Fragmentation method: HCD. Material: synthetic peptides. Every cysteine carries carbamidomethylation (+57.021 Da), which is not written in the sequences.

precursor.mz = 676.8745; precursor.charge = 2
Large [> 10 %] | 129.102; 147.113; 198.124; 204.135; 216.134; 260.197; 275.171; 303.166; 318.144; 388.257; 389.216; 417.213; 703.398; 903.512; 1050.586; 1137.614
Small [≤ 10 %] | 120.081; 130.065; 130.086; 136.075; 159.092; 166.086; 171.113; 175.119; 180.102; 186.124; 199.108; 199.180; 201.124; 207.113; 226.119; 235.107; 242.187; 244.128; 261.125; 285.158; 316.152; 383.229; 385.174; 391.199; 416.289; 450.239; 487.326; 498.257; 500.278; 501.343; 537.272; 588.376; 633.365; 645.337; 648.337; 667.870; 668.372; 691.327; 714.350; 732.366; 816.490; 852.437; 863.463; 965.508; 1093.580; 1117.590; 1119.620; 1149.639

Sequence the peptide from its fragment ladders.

From precursor m/z 676.8745 and charge 2+, the neutral mass comes to 1351.734 Da.

y ions, from the C-terminus, starting at water plus a proton (19.018):
y1 147.113: +128.095 = K
y2 204.135: +57.022 = G
y3 275.171: +71.036 = A
y4 388.257: +113.086 = L/I
y5 501.343: +113.086 = L/I
y6 588.376: +87.033 = S
y7 703.398: +115.022 = D
y8 816.490: +113.092 = L/I
y9 903.512: +87.022 = S
y10 1050.586: +147.074 = F
y11 1137.614: +87.028 = S
The last y ion falls 215.13 short of MH+, which corresponds to a gap consistent with K + S

Series: b; read from: N-terminus; start: a proton (1.007):
b2 216.134: +215.127 = a gap consistent with K + S
b3 303.166: +87.032 = S
b4 450.239: +147.073 = F
b5 537.272: +87.033 = S
b ion 965.508: +428.236 = residues not identified by this step

Partial sequence: <gap 215.127>SFSLDSLLAGK. I and L are not distinguished.

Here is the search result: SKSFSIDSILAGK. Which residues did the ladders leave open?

215.127 Da is SK, whose residues add up to 215.127.
Calculated mass 1351.735 Da; observed 1351.734 Da.

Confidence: near certain, 99%
Peak annotations:
y1-H2O: 129.102
y11: 1137.614
b2: 216.134
y3: 275.171
y9: 903.512
y4: 388.257
y7: 703.398
y2: 204.135
y1: 147.113
y10: 1050.586
b3: 303.166
b2-H2O: 198.124
y8: 816.490
immonium F: 120.081
y6: 588.376
b3-H2O: 285.158
y12^2: 633.365
prec-NH3^2: 668.372
SF-CO internal: 207.113
y11-H2O: 1119.620
b4: 450.239
prec-H2O^2: 667.870
b9: 965.508
y1-NH3: 130.086
y2-H2O: 186.124
SF internal: 235.107
b2-NH3: 199.108
y5: 501.343
SID internal: 316.152
SI internal: 201.124
b5: 537.272